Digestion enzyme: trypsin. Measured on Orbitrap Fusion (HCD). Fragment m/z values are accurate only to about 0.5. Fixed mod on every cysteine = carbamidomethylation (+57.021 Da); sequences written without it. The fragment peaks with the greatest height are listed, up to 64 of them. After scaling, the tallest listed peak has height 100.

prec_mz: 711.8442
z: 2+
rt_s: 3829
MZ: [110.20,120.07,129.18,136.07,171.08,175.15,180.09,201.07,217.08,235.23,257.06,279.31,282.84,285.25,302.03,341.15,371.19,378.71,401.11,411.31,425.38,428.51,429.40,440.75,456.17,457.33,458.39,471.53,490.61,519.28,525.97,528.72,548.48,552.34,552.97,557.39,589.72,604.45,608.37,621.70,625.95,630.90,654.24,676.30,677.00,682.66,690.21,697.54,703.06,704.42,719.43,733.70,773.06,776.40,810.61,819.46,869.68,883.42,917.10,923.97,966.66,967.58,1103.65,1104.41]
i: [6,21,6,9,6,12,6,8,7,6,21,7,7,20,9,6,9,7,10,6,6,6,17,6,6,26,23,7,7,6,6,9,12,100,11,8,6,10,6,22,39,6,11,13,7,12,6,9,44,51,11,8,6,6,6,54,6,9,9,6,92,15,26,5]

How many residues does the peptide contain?
12 residues long.

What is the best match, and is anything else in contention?
1. ATFHFDFVGPER | firm

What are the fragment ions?
imm(H)	110.20
imm(F)	120.07
y1	175.15
a4	429.40
b4	457.33
y9^2	552.34
y5	557.39
b5	604.45
y10^2	625.95
y11^2	676.30
parent-18^2	703.06
y6	704.42
b6	719.43
y7	819.46
y8	966.66
y8 13C	967.58
y9	1103.65